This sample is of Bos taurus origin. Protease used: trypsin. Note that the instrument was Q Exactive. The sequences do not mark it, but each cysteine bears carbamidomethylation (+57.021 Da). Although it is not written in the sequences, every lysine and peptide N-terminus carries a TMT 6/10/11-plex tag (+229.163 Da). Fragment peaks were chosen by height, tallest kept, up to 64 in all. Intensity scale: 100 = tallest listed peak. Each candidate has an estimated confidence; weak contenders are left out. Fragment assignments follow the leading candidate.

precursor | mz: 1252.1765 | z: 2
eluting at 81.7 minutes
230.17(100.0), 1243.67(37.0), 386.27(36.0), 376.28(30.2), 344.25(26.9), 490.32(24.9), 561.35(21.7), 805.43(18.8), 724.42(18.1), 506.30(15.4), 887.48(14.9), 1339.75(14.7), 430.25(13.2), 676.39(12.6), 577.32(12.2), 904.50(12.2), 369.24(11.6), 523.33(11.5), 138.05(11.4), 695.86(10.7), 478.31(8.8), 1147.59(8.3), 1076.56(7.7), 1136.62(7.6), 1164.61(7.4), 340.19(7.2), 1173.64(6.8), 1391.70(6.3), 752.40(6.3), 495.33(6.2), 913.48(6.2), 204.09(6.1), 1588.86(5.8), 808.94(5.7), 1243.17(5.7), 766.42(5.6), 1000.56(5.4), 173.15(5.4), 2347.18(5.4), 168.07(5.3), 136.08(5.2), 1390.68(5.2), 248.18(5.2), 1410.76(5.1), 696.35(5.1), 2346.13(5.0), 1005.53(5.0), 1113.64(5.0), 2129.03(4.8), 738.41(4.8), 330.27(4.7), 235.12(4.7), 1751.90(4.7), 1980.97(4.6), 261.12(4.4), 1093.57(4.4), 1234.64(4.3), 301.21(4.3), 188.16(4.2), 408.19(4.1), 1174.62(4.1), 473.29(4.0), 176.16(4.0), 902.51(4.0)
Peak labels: y(1) +K = 376.28; y(2) +N = 490.32; y(3) +A = 561.35; y(4) +Y = 724.42; y(5) +Y = 887.48; y(6) +L = 1000.56; y(7) +L = 1113.64; y(9) +PE = 1339.75; y(10) +A = 1410.76; b(1) +R = 386.27; b(2) +H = 523.33; b(6) = 1093.57; b(7) +A = 1164.61; b(9) +PE = 1390.68; b(9)++ = 695.86; b(10)++ +L = 752.40; b(11)++ +L = 808.94; y(2)-NH3 = 473.29; b(2)-NH3 = 506.30; b(4)-NH3 = 766.42; b(5)-NH3 = 913.48; b(6)-NH3 = 1076.56; b(7)-NH3 = 1147.59; a(2) = 495.33; a(7) = 1136.62; prec-H2O++ = 1243.17; prec-NH3++ = 1243.67; int(HP) = 235.12; int(PY) = 261.12; int(PEL) = 340.19; int(PYF) = 408.19; immonium Y = 136.08; whole tag = 230.17; b(9) M+1 = 1391.70
Plausible peptides:
- RHPYFYAPELLYYANK | 99%
Modified residues: only the fixed ones
Elemental formula: C116[13C]8H177N25[15N]2O28
Precursor mass error: -3.2 ppm
Bonds covered: 11 of 15
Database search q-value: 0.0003
Taxon: Bos taurus
Precursor neutral mass: 2502.338 Da
Order not fixed by the main ion series: P3-Y6, P8-E9